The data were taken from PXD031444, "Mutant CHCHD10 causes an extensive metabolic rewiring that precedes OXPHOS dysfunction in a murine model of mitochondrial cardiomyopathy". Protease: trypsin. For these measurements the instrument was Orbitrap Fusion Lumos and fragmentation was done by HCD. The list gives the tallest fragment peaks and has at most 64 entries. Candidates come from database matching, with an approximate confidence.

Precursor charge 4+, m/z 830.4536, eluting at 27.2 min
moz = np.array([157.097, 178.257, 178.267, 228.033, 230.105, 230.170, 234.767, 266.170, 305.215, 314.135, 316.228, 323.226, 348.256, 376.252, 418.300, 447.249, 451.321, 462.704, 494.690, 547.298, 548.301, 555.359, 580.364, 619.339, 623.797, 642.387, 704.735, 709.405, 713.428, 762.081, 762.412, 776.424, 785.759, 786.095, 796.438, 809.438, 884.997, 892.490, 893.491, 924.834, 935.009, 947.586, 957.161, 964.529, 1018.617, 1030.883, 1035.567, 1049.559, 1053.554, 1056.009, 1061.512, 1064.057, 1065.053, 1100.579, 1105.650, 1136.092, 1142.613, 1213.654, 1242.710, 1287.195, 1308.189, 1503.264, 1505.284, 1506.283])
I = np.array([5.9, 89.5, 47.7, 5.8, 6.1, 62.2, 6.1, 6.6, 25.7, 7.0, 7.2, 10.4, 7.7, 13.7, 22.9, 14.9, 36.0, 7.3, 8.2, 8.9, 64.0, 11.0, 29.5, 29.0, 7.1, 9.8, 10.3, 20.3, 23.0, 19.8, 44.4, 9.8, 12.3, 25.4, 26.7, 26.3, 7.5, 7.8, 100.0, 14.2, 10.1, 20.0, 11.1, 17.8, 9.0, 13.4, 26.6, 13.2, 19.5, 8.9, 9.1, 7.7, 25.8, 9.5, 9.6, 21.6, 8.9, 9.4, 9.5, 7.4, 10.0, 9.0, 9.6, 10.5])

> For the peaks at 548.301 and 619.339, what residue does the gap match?
Observed 71.038, residue mass 71.037, matched to alanine (A).

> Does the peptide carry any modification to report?
Yes. What should be reported: a TMTpro tag on the N-terminus, a TMTpro tag on K9, a TMTpro tag on K10 and a TMTpro tag on K21.

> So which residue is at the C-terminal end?
Lysine [K].

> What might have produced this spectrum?
[TMTpro]-AGDAPSEEK[TMTpro]K[TMTpro]GEGDAAPSEEK[TMTpro]
Match confidence: 99%
Lower-ranked matches: none

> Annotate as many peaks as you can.
305.215 = cleaved tag, 314.135 = int PSE, 348.256 = a1+, 376.252 = b1+, 447.249 = y5++, 451.321 = y1+, 548.301 = b3+, 580.364 = y2+, 619.339 = b4+, 704.735 = b12+++, 709.405 = y3+, 762.081 = b14+++, 762.412 = b14+++ isotope, 785.759 = b15+++, 786.095 = b15+++ isotope, 796.438 = y4+, 809.438 = b16+++, 893.491 = y5+, 964.529 = y6+, 1035.567 = y7+, 1061.512 = b8+, 1142.613 = b14++, 1213.654 = b16++

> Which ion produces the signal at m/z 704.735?
m/z 704.735 is assigned as b12+++, that is, the first 12 residues (AGDAPSEEKKGE), charge 3+.

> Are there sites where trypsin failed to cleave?
2, located after K9 and K10.

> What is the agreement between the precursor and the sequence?
Error +3.6 ppm vs. calculated m/z 830.4506.

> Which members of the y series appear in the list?
y1, y2, y3, y4, y5, y6 and y7.